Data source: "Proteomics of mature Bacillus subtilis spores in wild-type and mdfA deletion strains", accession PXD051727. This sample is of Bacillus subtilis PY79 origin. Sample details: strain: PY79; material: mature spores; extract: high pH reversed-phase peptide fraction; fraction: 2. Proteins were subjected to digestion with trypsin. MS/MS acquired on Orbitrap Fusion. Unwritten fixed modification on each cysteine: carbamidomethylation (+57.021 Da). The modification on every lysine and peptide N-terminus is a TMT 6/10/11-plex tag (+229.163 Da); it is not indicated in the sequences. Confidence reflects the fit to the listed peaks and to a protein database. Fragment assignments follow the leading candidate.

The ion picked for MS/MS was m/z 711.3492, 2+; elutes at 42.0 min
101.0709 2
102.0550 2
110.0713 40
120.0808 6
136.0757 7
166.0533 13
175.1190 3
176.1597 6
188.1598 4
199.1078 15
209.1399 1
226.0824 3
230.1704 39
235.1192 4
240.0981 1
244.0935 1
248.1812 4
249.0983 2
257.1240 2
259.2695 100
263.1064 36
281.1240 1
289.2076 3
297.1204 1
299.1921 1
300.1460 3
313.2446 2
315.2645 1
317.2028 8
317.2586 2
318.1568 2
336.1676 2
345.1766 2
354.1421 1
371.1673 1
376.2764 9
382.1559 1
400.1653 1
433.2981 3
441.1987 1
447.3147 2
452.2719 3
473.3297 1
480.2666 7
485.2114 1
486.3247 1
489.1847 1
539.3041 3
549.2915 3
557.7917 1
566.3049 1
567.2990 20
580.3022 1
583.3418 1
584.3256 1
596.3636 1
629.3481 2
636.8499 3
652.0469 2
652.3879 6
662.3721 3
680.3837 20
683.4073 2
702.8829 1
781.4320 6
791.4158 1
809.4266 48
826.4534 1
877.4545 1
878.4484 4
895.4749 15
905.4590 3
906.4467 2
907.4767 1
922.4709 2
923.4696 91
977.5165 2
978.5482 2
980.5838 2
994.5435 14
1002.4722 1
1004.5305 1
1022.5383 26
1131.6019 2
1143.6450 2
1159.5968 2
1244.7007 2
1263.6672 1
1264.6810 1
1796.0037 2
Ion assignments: 166.0533 (y1) | 263.1064 (y2) | 400.1653 (y3) | 317.2028 (b1) | 480.2666 (b2) | 567.2990 (b3) | 680.3837 (b4) | 809.4266 (b5) | 923.4696 (b6) | 1022.5383 (b7) | 1159.5968 (b8) | 580.3022 (b8(2+)) | 199.1078 (y2-CH4SO) | 336.1676 (y3-CH4SO) | 382.1559 (y3-H2O) | 549.2915 (b3-H2O) | 662.3721 (b4-H2O) | 791.4158 (b5-H2O) | 905.4590 (b6-H2O) | 906.4467 (b6-NH3) | 1004.5305 (b7-H2O) | 289.2076 (a1) | 452.2719 (a2) | 539.3041 (a3) | 652.3879 (a4) | 781.4320 (a5) | 895.4749 (a6) | 994.5435 (a7) | 1131.6019 (a8) | 226.0824 (int. EN-H2O) | 235.1192 (int. HP) | 244.0935 (int. EN) | 102.0550 (imm. E) | 110.0713 (imm. H) | 136.0757 (imm. Y) | 230.1704 (cleaved tag)
Rank 1: SYSLENVHPM[Oxidation]
Probability: 98%
Calculated mass: 1420.6860 Da | Error: -1.5 ppm | Cleavages seen: 9 of 9 | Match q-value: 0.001 | Organism: Bacillus subtilis | Precursor neutral mass: 1420.684 Da